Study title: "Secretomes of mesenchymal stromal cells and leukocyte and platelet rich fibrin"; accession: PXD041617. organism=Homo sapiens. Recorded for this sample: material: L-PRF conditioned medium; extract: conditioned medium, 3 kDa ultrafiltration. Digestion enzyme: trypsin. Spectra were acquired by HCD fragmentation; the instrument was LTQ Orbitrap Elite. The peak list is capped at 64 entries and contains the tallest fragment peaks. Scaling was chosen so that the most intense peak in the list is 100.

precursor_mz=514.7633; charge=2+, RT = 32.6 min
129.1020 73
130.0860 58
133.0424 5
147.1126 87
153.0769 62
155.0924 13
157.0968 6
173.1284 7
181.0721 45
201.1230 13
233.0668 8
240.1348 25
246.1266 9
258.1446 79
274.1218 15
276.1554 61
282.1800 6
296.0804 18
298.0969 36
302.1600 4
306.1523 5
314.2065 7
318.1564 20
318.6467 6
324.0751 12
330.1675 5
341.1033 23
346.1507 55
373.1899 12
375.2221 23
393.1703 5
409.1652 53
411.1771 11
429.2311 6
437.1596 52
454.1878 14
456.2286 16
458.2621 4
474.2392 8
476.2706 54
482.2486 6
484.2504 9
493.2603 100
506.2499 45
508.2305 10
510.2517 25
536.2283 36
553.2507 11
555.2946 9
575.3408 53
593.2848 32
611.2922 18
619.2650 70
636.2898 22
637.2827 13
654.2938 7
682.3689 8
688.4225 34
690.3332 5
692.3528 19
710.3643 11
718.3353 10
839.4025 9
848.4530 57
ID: [Carbamyl]-HC[Carbamidomethyl]LVTVEK
Chance of being right: 0.90
Modifications: carbamylation on the N-terminus and carbamidomethylation on C2; Elemental formula: C43H73N13O14S; Monoisotopic mass: 1027.5121 Da; Mass error: -0.0 ppm; Share of listed intensity explained: 55%; Bonds covered: 7 of 7; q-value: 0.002; Source protein: Vitamin K-dependent protein S (PROS1, P07225); Residues: 474-481; Species: Homo sapiens
Assigned peaks:
147.1126,y1
258.1446,y2-18
129.1020,y1-18
153.0769,a1
276.1554,y2
130.0860,y1-17
848.4530,y7
476.2706,y4
575.3408,y5
506.2499,precursor-17^2
181.0721,b1
688.4225,y6
375.2221,y3
341.1033,b2
636.2898,b5-18
274.1218,int. C[Carbamidomethyl]L
454.1878,b3
201.1230,int. VT
373.1899,int. C[Carbamidomethyl]LV
553.2507,b4
246.1266,int. C[Carbamidomethyl]L-28
474.2392,int. C[Carbamidomethyl]LVT
314.2065,int. LVT
173.1284,int. VT-28
654.2938,b5
429.2311,int. VTVE
318.6467,b5-18^2
330.1675,int. TVE
133.0424,Imm-C(cam)
458.2621,y4-18